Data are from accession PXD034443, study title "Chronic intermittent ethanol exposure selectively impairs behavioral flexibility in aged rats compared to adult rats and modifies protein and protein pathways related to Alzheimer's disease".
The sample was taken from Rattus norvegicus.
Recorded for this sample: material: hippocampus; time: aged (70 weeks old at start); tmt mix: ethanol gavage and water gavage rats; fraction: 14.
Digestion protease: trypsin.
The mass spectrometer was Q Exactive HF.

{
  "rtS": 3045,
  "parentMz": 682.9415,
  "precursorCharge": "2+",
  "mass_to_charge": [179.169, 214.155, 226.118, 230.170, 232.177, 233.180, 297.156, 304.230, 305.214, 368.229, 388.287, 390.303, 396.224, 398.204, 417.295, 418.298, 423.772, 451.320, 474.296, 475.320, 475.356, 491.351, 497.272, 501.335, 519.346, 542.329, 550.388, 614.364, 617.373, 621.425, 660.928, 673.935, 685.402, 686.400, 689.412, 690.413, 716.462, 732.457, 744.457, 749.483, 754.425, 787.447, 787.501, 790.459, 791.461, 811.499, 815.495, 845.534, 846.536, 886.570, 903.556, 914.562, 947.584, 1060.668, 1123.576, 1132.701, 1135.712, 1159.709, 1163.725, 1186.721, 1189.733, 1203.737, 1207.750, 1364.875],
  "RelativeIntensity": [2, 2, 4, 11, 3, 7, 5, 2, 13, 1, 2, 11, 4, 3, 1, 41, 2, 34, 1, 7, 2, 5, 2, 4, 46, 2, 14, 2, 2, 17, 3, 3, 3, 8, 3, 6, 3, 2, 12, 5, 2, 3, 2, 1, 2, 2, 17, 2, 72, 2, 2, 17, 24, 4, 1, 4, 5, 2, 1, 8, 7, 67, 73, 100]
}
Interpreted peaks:
y1 451.320
y2 550.388
y3 621.425
y4 749.483
y5 846.536
y5^2 423.772
y6 947.584
y6^2 474.296
b1 418.298
b2 519.346
b4 744.457
b5 815.495
b6 914.562
y4-NH3 732.457
b2-H2O 501.335
a1 390.303
a2 491.351
a4 716.462
a5 787.501
a6 886.570
p-H2O^2 673.935
p 1364.875
internal PQ 226.118
internal PQA 297.156
internal PQAV 396.224
internal TPQA 398.204
tag ion 305.214
Candidate: [TMTpro]-LTPQAVK[TMTpro] [0.99]
PTMs: a TMTpro tag on the N-terminus and a TMTpro tag on K7 | Elemental formula: C50[13C]14H111N11[15N]4O16 | Calculated monoisotopic mass: 1363.8684 Da | Share of listed intensity explained: 64% | Bonds covered: 6 of 6 | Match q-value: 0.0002 | Protein match: Eukaryotic translation initiation factor 2 subunit 1 (Eif2s1, P68101) | Neutral mass: 1363.868 Da